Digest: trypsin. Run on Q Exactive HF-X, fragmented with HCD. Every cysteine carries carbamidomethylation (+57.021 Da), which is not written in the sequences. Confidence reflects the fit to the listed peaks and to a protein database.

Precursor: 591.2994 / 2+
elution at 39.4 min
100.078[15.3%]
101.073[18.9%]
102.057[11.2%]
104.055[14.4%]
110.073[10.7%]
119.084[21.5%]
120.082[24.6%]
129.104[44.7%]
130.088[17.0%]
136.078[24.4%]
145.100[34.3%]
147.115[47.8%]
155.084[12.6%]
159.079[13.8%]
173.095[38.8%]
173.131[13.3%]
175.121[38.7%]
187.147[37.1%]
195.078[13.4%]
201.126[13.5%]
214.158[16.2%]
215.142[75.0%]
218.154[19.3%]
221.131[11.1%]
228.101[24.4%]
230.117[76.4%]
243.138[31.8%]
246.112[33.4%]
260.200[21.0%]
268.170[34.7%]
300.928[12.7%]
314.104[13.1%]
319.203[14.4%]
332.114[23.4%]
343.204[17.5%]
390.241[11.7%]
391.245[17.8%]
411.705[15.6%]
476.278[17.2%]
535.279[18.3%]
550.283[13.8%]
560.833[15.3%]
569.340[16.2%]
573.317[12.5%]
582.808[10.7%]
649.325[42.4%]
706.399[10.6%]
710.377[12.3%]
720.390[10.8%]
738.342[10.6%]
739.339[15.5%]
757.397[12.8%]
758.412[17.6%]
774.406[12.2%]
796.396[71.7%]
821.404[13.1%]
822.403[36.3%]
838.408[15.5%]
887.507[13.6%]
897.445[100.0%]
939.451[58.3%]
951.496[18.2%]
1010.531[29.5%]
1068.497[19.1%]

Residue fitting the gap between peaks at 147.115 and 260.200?
The step is 113.085; leucine or isoleucine (L/I) has residue mass 113.084 and matches it.

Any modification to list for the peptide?
The answer is no.

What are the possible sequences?
IENDSFDTIK (confidence 0.99)

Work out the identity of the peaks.
102.057 -> Imm-E | 120.082 -> Imm-F | 129.104 -> y1-H2O | 130.088 -> y1-NH3 | 147.115 -> y1 | 215.142 -> a2 | 243.138 -> b2 | 260.200 -> y2 | 476.278 -> y4 | 710.377 -> y6 | 939.451 -> y8 | 1068.497 -> y9
Probable second peptide in the scan: ATLTFNTDTAK (2+), giving 173.095 -> b2 | 218.154 -> y2 | 319.203 -> y3 | 535.279 -> y5 | 649.325 -> y6 | 796.396 -> y7 | 897.445 -> y8 | 1010.531 -> y9